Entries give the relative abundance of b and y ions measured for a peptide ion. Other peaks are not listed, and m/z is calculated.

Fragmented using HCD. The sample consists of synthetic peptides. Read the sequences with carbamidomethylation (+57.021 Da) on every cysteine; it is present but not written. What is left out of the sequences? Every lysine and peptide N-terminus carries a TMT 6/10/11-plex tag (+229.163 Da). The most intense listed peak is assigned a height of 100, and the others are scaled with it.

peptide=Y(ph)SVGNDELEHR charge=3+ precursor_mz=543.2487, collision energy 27
156.593 = 12 [y2^2+]
175.119 = 33 [y1]
221.114 = 3 [y3^2+]
277.656 = 22 [y4^2+]
312.178 = 56 [y2]
342.177 = 18 [y5^2+]
399.691 = 32 [y6^2+]
441.220 = 81 [y3]
456.712 = 31 [y7^2+]
473.200 = 43 [b1]
485.223 = 56 [y8^2+]
554.305 = 94 [y4]
560.232 = 29 [b2]
659.300 = 100 [b3]
683.347 = 31 [y5]
716.322 = 55 [b4]
727.314 = 6 [b10^2+]
798.374 = 35 [y6]
830.365 = 23 [b5]
912.417 = 6 [y7]
945.392 = 24 [b6]
969.438 = 7 [y8]
1074.434 = 18 [b7]
1316.561 = 3 [b9]

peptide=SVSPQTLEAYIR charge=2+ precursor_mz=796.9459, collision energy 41
175.119 = 81 [y1]
288.203 = 12 [y2]
317.202 = 100 [b1]
416.271 = 47 [b2]
451.266 = 10 [y3]
503.303 = 84 [b3]
522.303 = 63 [y4]
600.355 = 1 [b4]
651.346 = 9 [y5]
728.414 = 33 [b5]
764.430 = 12 [y6]
829.462 = 36 [b6]
865.478 = 13 [y7]
942.546 = 12 [b7]
993.536 = 6 [y8]
1071.588 = 20 [b8]
1090.589 = 41 [y9]
1142.625 = 14 [b9]
1177.621 = 29 [y10]
1276.690 = 13 [y11]
1305.689 = 3 [b10]

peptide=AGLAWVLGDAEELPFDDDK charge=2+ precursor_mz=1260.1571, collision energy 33
301.207 = 12 [b1]
358.229 = 14 [b2]
376.276 = 64 [y1]
471.313 = 37 [b3]
491.303 = 40 [y2]
542.350 = 64 [b4]
606.330 = 40 [y3]
721.357 = 13 [y4]
728.429 = 66 [b5]
827.498 = 68 [b6]
868.425 = 4 [y5]
940.582 = 42 [b7]
965.478 = 100 [y6]
997.603 = 10 [b8]
1078.562 = 23 [y7]
1112.630 = 43 [b9]
1183.667 = 11 [b10]
1207.604 = 12 [y8]
1312.710 = 13 [b11]
1336.647 = 8 [y9]
1407.684 = 31 [y10]
1441.752 = 29 [b12]
1522.711 = 8 [y11]
1554.837 = 28 [b13]
1579.733 = 28 [y12]
1692.817 = 22 [y13]
1791.885 = 9 [y14]
1798.958 = 1 [b15]
1913.985 = 4 [b16]
1977.964 = 5 [y15]

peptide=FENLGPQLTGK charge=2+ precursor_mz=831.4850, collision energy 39
376.276 = 100 [y1]
377.239 = 26 [b1]
433.297 = 37 [y2]
506.281 = 46 [b2]
534.345 = 42 [y3]
620.324 = 68 [b3]
647.429 = 23 [y4]
733.408 = 31 [b4]
790.430 = 32 [b5]
872.540 = 34 [y6]
929.562 = 40 [y7]
1015.541 = 17 [b7]
1042.646 = 9 [y8]
1128.625 = 6 [b8]
1156.689 = 7 [y9]
1285.731 = 5 [y10]
1286.694 = 10 [b10]

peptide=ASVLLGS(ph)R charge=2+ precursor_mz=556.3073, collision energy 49
175.119 = 37 [y1]
301.207 = 26 [b1]
388.239 = 73 [b2]
487.308 = 100 [b3]
600.392 = 51 [b4]

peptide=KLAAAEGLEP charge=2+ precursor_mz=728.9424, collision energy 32
116.071 = 7 [y1]
245.113 = 27 [y2]
358.197 = 2 [y3]
457.315 = 6 [b5^2+]
521.837 = 15 [b6^2+]
550.347 = 57 [b7^2+]
587.428 = 3 [b1]
606.889 = 66 [b8^2+]
671.411 = 100 [b9^2+]
700.512 = 1 [b2]
771.549 = 2 [b3]
842.586 = 2 [b4]
913.624 = 2 [b5]
1042.666 = 3 [b6]
1099.688 = 7 [b7]
1212.772 = 9 [b8]
1341.814 = 3 [b9]

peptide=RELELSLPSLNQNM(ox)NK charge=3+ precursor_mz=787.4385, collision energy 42
193.639 = 2 [b1^2+]
258.161 = 9 [b2^2+]
314.703 = 5 [b3^2+]
319.181 = 2 [y3^2+]
376.276 = 68 [y1]
379.224 = 65 [b4^2+]
386.271 = 21 [b1]
435.766 = 30 [b5^2+]
479.282 = 100 [b6^2+]
490.319 = 73 [y2]
515.314 = 11 [b2]
535.824 = 51 [b7^2+]
584.350 = 17 [b8^2+]
627.866 = 28 [b9^2+]
637.354 = 12 [y3]
684.408 = 2 [b10^2+]
741.430 = 20 [b11^2+]
751.397 = 11 [y4]
757.441 = 37 [b4]
870.525 = 12 [b5]
879.456 = 3 [y5]
957.557 = 48 [b6]
993.498 = 4 [y6]
1070.641 = 26 [b7]
1193.615 = 2 [y8]
1254.725 = 6 [b9]
1481.853 = 4 [b11]

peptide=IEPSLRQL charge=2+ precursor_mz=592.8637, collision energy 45
132.102 = 5 [y1]
260.160 = 4 [y2]
343.254 = 41 [b1]
357.219 = 2 [y6^2+]
416.262 = 5 [y3]
463.287 = 12 [b6^2+]
472.297 = 100 [b2]
527.316 = 2 [b7^2+]
529.346 = 4 [y4]
569.350 = 7 [b3]
616.378 = 2 [y5]
656.382 = 37 [b4]
713.430 = 42 [y6]
769.466 = 12 [b5]
842.473 = 8 [y7]

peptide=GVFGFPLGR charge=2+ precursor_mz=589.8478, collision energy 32
175.119 = 3 [y1]
287.192 = 1 [b1]
386.260 = 2 [b2]
442.277 = 1 [y4]
533.328 = 1 [b3]
589.346 = 10 [y5]
590.350 = 100 [b4]
646.367 = 2 [y6]
737.418 = 11 [b5]
793.436 = 4 [y7]
892.504 = 1 [y8]
947.555 = 2 [b7]
1004.577 = 2 [b8]